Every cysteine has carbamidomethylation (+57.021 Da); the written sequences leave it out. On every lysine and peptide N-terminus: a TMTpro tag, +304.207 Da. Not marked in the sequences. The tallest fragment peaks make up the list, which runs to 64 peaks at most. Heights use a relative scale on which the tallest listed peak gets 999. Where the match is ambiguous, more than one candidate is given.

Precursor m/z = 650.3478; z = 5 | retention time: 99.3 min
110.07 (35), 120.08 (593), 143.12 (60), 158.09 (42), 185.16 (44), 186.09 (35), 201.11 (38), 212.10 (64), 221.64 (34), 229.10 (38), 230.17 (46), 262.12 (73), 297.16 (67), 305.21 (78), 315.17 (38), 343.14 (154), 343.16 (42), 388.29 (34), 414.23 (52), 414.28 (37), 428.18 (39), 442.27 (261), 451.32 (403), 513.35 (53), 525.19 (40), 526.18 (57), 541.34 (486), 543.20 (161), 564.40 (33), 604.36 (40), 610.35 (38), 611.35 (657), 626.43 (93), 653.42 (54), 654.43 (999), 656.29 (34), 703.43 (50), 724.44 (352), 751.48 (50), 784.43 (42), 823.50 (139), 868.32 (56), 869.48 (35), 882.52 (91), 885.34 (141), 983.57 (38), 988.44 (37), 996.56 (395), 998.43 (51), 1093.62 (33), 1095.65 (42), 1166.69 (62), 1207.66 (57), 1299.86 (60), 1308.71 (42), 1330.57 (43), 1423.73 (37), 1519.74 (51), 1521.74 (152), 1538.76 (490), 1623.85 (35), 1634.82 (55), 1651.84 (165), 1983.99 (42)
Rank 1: HVIPMNPNTDDLFNAVGDGIVLCK (99%)
Mods: only the fixed ones; Mass error: -0.0 ppm; Intensity explained: 83%; Cleavages seen: 17 of 23; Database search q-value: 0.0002; Protein: Lymphocyte cytosolic protein 1 (Lcp1, A0A8I6G984); Precursor neutral mass: 3246.703 Da
Peak assignments:
y_1	451.32
y_2	611.35
y_3	724.44
y_4	823.50
b_1	442.27
b_1^2	221.64
b_2	541.34
b_3	654.43
b_4	751.48
b_5	882.52
b_6	996.56
b_7	1093.62
b_8	1207.66
b_9	1308.71
b_10	1423.73
b_11	1538.76
b_12	1651.84
b_15	1983.99
b_11-NH3	1521.74
b_12-NH3	1634.82
a_1	414.28
a_2	513.35
a_3	626.43
a_12	1623.85
internal NA-CO	158.09
internal NA	186.09
internal PM-CO	201.11
internal NP	212.10
internal PM	229.10
internal FN	262.12
internal PMN	343.14
internal AVGD	343.16
internal PNTD	428.18
internal PNTDD	543.20
internal PNTDDL	656.29
imm(H)	110.07
imm(F)	120.08
cleaved tag	305.21

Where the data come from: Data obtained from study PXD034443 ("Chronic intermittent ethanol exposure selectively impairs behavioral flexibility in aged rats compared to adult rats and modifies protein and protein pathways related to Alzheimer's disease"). Sample source (organism): Rattus norvegicus. Sample details: material: hippocampus; time: young adult (8 weeks old at start); tmt mix: ethanol gavage and water gavage rats; fraction: 6. Proteins were cut into peptides with trypsin. Source instrument: Q Exactive HF.